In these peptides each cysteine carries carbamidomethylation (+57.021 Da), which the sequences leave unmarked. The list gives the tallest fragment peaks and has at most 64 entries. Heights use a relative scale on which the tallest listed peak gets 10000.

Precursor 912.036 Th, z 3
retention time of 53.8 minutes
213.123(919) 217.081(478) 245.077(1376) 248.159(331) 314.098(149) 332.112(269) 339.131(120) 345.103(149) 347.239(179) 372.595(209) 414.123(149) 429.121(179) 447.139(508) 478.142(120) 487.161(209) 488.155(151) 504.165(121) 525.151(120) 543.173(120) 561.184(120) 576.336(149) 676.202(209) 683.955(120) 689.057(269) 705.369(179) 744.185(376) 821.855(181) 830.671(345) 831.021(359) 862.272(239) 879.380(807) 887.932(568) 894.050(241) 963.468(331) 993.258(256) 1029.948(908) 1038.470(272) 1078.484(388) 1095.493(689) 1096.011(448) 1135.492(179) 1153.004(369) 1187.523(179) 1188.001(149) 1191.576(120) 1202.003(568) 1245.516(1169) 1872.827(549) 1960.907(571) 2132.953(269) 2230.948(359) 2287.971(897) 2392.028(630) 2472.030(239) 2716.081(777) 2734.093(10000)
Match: DESDGGDGETES(+79.97)QRLDEEEQTVTK, 0.55 or DESDGGDGET(+79.97)ESQRLDEEEQTVTK, 0.45
Assigned peaks, taking the likeliest candidate: 248.159 [y2+] | 576.336 [y5+] | 705.369 [y6+] | 963.468 [y8+] | 1078.484 [y9+] | 1191.576 [y10+] | 821.855 [y13++] | 1872.827 [y15+] | 1029.948 [y17++] | 2230.948 [y19+] | 2287.971 [y20+] | 1202.003 [y21++] | 1245.516 [y22++] | 245.077 [b2+] | 332.112 [b3+] | 447.139 [b4+] | 504.165 [b5+] | 561.184 [b6+] | 676.202 [b7+] | 862.272 [b9+] | 887.932 [y15-H3PO4++] | 1960.907 [y17-H3PO4+] | 1038.470 [y18-H3PO4++] | 2132.953 [y19-H3PO4+] | 1095.493 [y20-H3PO4++] | 1135.492 [y20-H2O++] | 1153.004 [y21-H3PO4++] | 2392.028 [y22-H3PO4+] | 2472.030 [y22-H2O+] | 314.098 [b3-H2O+] | 429.121 [b4-H2O+] | 543.173 [b6-H2O+] | 217.081 [a2+] | 879.380 [p-H3PO4+++] | 2734.093 [p+] | 345.103 [int(DGGD)]

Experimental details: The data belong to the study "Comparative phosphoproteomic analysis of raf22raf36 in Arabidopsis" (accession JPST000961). Species: Arabidopsis thaliana. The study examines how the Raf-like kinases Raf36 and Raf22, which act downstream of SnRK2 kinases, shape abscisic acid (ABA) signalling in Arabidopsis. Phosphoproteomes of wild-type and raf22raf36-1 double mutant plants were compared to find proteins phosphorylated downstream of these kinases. The digestion used trypsin. Spectra were acquired on TripleTOF 5600.